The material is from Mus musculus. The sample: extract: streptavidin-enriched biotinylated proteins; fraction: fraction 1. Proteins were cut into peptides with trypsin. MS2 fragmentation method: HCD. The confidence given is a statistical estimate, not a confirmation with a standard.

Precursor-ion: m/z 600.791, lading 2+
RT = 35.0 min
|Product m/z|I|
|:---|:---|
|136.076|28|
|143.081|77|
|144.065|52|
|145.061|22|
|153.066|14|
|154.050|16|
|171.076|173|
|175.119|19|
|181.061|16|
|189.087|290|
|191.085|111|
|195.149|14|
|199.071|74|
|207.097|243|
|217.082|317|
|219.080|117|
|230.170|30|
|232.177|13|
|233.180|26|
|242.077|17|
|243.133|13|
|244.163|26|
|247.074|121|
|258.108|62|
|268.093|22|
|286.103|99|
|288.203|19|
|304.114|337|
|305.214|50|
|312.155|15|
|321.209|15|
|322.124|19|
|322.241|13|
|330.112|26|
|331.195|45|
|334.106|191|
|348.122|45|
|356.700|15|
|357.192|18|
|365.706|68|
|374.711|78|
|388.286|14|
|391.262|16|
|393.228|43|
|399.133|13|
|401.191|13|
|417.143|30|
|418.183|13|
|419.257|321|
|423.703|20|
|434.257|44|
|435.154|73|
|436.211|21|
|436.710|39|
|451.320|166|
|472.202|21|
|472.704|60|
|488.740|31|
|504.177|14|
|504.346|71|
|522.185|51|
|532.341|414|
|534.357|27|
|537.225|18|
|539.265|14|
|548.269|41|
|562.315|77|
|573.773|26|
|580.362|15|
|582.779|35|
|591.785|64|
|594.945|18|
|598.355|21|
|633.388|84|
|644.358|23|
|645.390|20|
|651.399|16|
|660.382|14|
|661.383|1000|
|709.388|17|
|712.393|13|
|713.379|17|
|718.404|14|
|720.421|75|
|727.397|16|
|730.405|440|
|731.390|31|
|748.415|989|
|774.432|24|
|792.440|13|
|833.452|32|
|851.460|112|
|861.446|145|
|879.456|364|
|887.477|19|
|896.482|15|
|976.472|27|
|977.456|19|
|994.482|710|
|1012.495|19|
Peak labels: 207.097 -> y2 +TS; 322.124 -> y3 +D; 419.257 -> b1 +(tmtpro)-N; 532.341 -> b2 +L; 661.383 -> b3 +E; 748.415 -> b4 +S; 879.456 -> b5 +M; 994.482 -> b6 +D; 189.087 -> y2-18; 304.114 -> y3-18; 435.154 -> y4-18; 522.185 -> y5-18; 644.358 -> b3-17; 730.405 -> b4-18; 731.390 -> b4-17; 861.446 -> b5-18; 976.472 -> b6-18; 977.456 -> b6-17; 391.262 -> a1; 504.346 -> a2; 633.388 -> a3; 720.421 -> a4; 851.460 -> a5; 591.785 -> precursor-18^2; 191.085 -> internal SM-28; 199.071 -> internal ES-18; 217.082 -> internal ES; 219.080 -> internal SM; 243.133 -> internal LE; 247.074 -> internal MD; 330.112 -> internal ESM-18; 334.106 -> internal SMD; 348.122 -> internal ESM; 305.214 -> intact tag
Likeliest peptide: (tmtpro)-NLESMDTS [near certain]
Chemical formula: C42[13C]7H82N10[15N]2O20S; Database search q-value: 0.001; From protein: Cullin-associated NEDD8-dissociated protein 1 (Cand1, Q6ZQ38); Protein positions: 1223-1230; Observed mass: 1199.567 Da; Specificity: one end was not made by the enzyme; Residues the ladder does not order: T7-S8